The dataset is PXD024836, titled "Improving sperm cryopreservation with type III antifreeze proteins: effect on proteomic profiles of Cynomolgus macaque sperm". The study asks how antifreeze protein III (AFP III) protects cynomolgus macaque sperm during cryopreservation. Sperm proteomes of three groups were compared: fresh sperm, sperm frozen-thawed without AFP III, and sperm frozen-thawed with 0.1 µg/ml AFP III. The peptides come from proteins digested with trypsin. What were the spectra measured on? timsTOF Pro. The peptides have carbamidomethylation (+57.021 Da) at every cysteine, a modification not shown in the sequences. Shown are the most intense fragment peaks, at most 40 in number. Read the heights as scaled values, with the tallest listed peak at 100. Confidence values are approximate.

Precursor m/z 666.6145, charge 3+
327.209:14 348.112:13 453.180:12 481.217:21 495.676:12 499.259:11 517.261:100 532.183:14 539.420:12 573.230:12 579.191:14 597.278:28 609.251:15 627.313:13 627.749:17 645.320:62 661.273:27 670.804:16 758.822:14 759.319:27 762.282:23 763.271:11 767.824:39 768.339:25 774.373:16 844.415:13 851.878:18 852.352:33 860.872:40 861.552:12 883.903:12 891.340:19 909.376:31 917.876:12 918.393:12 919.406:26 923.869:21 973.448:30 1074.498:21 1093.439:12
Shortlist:
1) YNWCYHTEAQQGLDGR [90%]
Mods: only the fixed ones | Chemical formula: C86H120N26O28S | Theoretical neutral mass: 1996.8486 Da | Mass error: -13.5 ppm | Explained intensity: 49% | Backbone bonds with an ion: 7 of 15 | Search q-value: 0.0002
Fragment annotation: 517.261 y5; 645.320 y6; 844.415 y8; 973.448 y9; 1074.498 y10; 767.824 y13++; 917.876 y15++; 499.259 y5-H2O; 627.313 y6-H2O; 597.278 y11-H2O++; 758.822 y13-H2O++; 759.319 y13-NH3++; 852.352 y14-NH3++; 909.376 y15-NH3++